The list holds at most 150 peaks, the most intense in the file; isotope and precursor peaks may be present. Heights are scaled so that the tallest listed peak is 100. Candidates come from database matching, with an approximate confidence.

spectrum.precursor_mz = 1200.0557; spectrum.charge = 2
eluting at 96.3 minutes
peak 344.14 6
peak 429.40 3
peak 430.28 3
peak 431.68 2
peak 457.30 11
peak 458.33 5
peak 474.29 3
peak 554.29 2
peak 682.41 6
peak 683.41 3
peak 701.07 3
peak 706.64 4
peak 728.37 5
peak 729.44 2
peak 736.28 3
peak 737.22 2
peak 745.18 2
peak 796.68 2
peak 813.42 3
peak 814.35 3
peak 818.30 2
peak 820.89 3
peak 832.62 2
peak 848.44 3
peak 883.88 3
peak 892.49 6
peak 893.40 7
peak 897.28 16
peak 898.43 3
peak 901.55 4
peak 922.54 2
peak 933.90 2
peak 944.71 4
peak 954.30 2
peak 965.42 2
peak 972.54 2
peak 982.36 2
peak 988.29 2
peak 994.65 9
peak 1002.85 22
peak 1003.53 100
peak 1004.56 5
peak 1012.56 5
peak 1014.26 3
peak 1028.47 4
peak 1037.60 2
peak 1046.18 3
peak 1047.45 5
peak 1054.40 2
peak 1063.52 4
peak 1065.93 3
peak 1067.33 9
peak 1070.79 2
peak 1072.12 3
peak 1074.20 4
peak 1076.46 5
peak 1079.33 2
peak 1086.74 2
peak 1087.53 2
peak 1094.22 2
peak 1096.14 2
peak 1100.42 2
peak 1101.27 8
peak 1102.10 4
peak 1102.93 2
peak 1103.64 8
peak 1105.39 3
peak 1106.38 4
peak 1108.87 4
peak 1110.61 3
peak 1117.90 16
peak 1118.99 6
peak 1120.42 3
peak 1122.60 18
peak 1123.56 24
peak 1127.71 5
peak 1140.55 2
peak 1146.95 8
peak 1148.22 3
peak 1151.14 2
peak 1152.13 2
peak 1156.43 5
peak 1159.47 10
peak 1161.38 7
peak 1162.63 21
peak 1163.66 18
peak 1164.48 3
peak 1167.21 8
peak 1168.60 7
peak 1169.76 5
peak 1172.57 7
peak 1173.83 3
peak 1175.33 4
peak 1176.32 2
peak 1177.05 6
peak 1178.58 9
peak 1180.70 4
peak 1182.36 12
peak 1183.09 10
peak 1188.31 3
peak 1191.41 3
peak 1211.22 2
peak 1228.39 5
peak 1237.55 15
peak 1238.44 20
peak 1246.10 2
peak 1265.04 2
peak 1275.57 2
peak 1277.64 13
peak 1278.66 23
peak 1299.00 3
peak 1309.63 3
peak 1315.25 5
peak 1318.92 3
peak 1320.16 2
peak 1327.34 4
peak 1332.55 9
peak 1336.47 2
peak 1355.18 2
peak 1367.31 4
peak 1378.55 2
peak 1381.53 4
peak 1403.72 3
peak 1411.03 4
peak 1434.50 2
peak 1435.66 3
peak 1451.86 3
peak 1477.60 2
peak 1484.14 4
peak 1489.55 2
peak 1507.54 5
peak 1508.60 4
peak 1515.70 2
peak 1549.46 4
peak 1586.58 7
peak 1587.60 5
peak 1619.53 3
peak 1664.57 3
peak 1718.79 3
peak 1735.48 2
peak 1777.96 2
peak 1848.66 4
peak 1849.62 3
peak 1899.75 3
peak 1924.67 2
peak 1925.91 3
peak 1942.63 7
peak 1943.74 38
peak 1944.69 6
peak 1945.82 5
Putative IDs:
1) (tmt)-NIPQMSFDDTEREPDQTF [0.99]
PTMs: a TMT 6/10/11-plex tag on the N-terminus | Elemental formula: C100[13C]4H156N25[15N]O37S | Mass error: +0.8 ppm | Explained intensity: 17% | Backbone bonds with an ion: 9 of 17 | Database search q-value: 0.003 | Source protein: PITH domain-containing protein 1 (PITHD1, Q9GZP4) | Location: 110-127 | Observed mass: 2398.097 Da | Peptide ends: one end was not made by the enzyme
Labelled peaks: 736.28 is y6 | 892.49 is y7 | 1122.60 is y9 | 1237.55 is y10 | 457.30 is b2 | 682.41 is b4 | 813.42 is b5 | 1162.63 is b8 | 1277.64 is b9 | 897.28 is b13^2 | 1067.33 is b16^2 | 1925.91 is y16-NH3 | 429.40 is a2 | 683.41 is b4 M+1 | 1163.66 is b8 M+1

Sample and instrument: Sample organism: Homo sapiens. Sample details: fraction: 17. The protease here was trypsin. Instrument: Orbitrap Fusion Lumos, CID. Fragments were measured at unit resolution, so match them within 0.5 m/z.